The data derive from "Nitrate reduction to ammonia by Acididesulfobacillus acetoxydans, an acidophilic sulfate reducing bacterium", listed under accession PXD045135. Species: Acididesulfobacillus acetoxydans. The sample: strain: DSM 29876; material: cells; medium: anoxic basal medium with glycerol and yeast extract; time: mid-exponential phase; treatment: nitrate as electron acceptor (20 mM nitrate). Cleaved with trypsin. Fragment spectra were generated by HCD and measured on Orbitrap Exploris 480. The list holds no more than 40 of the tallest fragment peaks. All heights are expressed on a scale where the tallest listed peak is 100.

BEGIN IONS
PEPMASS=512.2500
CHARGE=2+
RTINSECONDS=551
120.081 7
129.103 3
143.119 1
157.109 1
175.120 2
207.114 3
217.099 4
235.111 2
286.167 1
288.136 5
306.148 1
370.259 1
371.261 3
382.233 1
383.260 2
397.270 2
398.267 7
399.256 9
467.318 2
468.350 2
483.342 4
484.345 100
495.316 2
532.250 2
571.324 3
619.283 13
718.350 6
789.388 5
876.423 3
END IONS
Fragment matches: 175.12 is y_1, 532.25 is y_5, 619.28 is y_6, 718.35 is y_7, 789.39 is y_8, 876.42 is y_9, 235.11 is b_2, 306.15 is b_3, 157.11 is y_1-H2O, 217.10 is b_2-H2O, 288.14 is b_3-H2O, 207.11 is a_2, 120.08 is imm(F)
ID: FSAVSANGDR (firm)
Explained intensity: 27%
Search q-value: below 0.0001
Protein's organism: Acididesulfobacillus acetoxydans
Residues whose order the peaks leave open: A6-D9